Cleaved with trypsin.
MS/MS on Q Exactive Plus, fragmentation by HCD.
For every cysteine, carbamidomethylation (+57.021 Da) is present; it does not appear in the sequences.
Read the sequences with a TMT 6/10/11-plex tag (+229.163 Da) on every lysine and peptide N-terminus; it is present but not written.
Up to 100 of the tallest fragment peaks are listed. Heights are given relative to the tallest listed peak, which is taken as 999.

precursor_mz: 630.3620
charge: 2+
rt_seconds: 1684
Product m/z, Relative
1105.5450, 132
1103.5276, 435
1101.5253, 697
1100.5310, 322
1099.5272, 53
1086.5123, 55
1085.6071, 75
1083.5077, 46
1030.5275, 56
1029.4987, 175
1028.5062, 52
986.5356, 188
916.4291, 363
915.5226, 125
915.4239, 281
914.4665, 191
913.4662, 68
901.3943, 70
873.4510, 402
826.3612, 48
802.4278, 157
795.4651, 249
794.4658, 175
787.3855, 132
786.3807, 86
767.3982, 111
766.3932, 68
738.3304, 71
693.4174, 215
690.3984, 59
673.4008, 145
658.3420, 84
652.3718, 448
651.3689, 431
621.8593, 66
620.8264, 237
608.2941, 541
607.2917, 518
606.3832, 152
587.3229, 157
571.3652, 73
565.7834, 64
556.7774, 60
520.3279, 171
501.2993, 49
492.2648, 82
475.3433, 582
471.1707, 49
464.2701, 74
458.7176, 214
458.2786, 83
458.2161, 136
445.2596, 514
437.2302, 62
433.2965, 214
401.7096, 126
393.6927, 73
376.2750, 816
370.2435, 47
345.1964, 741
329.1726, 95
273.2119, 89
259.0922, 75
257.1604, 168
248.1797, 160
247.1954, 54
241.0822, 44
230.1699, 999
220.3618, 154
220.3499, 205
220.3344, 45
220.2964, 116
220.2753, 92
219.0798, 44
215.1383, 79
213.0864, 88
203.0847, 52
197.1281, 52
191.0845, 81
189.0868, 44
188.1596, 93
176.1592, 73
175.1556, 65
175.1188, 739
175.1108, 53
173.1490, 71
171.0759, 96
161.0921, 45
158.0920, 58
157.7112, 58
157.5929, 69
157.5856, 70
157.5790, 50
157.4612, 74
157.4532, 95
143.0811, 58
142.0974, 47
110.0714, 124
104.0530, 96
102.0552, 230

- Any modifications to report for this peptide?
  No, none.

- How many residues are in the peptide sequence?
  Its length is 10 residues.

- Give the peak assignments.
  m/z 175.1188: y1 +R
m/z 673.4008: y7
m/z 915.5226: y9 +LE
m/z 345.1964: b1 +D
m/z 458.2786: b2 +L
m/z 587.3229: b3 +E
m/z 873.4510: b7
m/z 986.5356: b8 +I
m/z 1085.6071: b9 +V
m/z 158.0920: y1-NH3
m/z 257.1604: y2-NH3
m/z 370.2435: y3-NH3
m/z 102.0552: imm E
m/z 230.1699: whole tag

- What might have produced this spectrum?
  DLESAGAIVR
Match probability: 0.99
Not ruled out: -
Further peaks fit a co-eluting peptide: DFDMSGK (2+), giving y1 376.2750, y2 433.2965, b2 492.2648, y3 520.3279, b3 607.2917, y4 651.3689, b4 738.3304, y5 766.3932, y6 913.4662